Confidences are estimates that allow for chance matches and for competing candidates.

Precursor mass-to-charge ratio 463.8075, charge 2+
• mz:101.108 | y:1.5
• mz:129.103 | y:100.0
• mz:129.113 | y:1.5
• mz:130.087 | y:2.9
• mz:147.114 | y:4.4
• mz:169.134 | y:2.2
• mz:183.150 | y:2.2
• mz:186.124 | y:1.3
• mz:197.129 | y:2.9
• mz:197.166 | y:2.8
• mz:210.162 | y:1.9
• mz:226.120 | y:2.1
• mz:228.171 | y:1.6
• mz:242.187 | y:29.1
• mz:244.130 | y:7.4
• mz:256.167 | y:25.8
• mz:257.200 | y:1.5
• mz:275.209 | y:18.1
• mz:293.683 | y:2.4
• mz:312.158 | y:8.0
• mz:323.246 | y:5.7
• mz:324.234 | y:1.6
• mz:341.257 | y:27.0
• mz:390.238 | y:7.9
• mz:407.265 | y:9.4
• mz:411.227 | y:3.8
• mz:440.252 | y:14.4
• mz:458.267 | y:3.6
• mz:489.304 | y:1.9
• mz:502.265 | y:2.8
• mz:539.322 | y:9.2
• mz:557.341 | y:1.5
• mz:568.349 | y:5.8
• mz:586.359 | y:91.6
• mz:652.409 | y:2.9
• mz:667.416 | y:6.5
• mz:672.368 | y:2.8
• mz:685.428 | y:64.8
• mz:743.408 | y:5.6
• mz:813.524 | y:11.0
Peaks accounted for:
- y1, 147.114
- y2, 275.209
- y3, 390.238
- y4, 489.304
- y5, 586.359
- y5++, 293.683
- y6, 685.428
- y7, 813.524
- y7++, 407.265
- b2, 242.187
- b3, 341.257
- b6, 652.409
- y1-H2O, 129.103
- y1-NH3, 130.087
- y2-H2O, 257.200
- y5-H2O, 568.349
- y6-H2O, 667.416
- b3-H2O, 323.246
- b3-NH3, 324.234
- internal-VP-CO, 169.134
- internal-VP, 197.129
- internal-KV, 228.171
- internal-DK, 244.130
- internal-PVD, 312.158
- internal-VPVD, 411.227
- internal-PVDK, 440.252
- imm(K), 101.108
Peptide: IKVPVDKK
Confidence: near certain
PTMs: none
Elemental formula: C43H79N11O11
Calculated monoisotopic mass: 925.5961 Da
Precursor error: +4.7 ppm
Intensity explained: 87%
Backbone bonds with an ion: 7 of 7
Residues whose order the peaks leave open: none

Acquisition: Sample source (organism): Acididesulfobacillus acetoxydans. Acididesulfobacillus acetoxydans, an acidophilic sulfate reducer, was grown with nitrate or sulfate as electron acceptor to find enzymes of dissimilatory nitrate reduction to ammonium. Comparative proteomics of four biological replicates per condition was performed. Proteins were digested with trypsin. Mass spectrometer: Orbitrap Exploris 480. Fragmentation method: HCD.